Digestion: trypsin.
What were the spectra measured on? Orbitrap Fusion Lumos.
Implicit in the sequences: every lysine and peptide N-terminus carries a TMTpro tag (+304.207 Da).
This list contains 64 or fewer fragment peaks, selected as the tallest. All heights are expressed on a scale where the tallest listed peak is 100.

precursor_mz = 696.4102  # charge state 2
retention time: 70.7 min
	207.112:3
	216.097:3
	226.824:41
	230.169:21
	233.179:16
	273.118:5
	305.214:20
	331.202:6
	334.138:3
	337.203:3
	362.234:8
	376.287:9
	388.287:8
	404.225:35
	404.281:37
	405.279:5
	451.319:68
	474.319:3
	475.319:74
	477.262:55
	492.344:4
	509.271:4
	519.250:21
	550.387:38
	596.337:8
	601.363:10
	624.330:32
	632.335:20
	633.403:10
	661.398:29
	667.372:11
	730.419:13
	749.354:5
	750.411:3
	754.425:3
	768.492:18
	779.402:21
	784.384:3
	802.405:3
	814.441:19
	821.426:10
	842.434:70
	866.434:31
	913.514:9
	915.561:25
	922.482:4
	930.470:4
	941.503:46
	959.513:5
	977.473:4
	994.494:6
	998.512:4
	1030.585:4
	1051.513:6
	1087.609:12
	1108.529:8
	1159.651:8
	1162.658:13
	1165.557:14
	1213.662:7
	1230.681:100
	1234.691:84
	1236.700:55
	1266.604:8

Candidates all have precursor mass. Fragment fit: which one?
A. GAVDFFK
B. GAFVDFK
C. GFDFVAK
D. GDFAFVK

Option D, GDFAFVK. Matched b and y ions per candidate: 4 for A, 4 for B, 6 for C and 10 for D.

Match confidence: 98%
Peak identities:
  305.214 intact tag
  334.138 DFA internal
  362.234 b1
  451.319 y1
  477.262 b2
  550.387 y2
  596.337 a3
  624.330 b3
  768.492 y4
  814.441 a5
  842.434 b5
  915.561 y5
  941.503 b6
  1030.585 y6